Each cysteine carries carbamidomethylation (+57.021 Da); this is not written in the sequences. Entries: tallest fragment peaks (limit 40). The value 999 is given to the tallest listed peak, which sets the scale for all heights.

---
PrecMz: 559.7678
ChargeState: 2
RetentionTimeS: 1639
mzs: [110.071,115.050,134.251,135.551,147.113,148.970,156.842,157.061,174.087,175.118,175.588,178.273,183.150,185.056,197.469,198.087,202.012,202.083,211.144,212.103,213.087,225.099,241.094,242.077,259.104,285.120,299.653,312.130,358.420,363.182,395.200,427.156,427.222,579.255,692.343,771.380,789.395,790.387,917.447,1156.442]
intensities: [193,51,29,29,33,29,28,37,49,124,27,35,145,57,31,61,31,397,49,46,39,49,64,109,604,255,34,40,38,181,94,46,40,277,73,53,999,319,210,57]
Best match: SNGAPLSEGMR 0.99
Elemental formula: C44H75N15O17S
Calculated monoisotopic mass: 1117.5186 Da
Error: +2.2 ppm
Cleavages seen: 7 of 10
Order taken from the database: S1-N2, S7-E8, G9-M10
Ion assignments:
a2 174.09
y1 175.12
PL-CO internal 183.15
b2-NH3 185.06
b2 202.08
PL internal 211.14
b3-H2O 241.09
b3-NH3 242.08
b3 259.10
b4-H2O 312.13
y3 363.18
y7++ 395.20
PLSE internal 427.22
y5 579.26
y6 692.34
y7-H2O 771.38
y7 789.40
y9 917.45

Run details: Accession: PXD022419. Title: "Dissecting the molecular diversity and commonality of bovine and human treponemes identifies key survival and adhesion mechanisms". The sample: organism: Treponema pedis; material: cell pellet. Digestion: trypsin. Note that the instrument was Q Exactive.